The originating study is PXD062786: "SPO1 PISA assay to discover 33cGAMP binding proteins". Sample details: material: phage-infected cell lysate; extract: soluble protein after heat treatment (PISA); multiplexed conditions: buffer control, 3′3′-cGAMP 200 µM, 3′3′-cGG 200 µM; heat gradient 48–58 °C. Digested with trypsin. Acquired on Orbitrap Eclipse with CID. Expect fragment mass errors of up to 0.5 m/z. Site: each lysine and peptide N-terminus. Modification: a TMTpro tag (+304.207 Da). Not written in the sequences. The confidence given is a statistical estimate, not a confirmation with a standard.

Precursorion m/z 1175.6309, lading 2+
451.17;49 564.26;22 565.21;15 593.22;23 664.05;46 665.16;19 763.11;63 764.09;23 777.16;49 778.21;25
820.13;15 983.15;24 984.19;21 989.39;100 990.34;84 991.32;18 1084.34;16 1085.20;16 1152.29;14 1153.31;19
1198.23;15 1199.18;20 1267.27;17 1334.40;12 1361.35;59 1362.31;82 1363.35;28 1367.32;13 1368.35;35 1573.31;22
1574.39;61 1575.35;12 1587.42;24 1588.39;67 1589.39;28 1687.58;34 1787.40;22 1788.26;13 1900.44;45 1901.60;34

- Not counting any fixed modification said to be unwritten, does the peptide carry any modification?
  No, none.

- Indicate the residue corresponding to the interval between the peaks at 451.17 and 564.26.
  The interval measures 113.09 and matches leucine or isoleucine (L/I), residue mass 113.08.

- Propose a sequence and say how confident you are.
  #1 SSNAVGYTNYPDNVIK: confident

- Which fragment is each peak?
  451.17 y1, 564.26 y2, 593.22 b3, 664.05 b4, 665.16 b4 M+1, 763.11 b5, 764.09 b5 M+1, 777.16 y4, 778.21 y4 M+1, 820.13 b6, 983.15 b7, 989.39 y6, 1084.34 b8, 1152.29 y7, 1198.23 b9, 1361.35 b10, 1367.32 y9, 1573.31 b12, 1587.42 y11, 1687.58 b13

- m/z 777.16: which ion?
  m/z 777.16 is identified as y4, representing the last 4 residues (NVIK), charge 1+.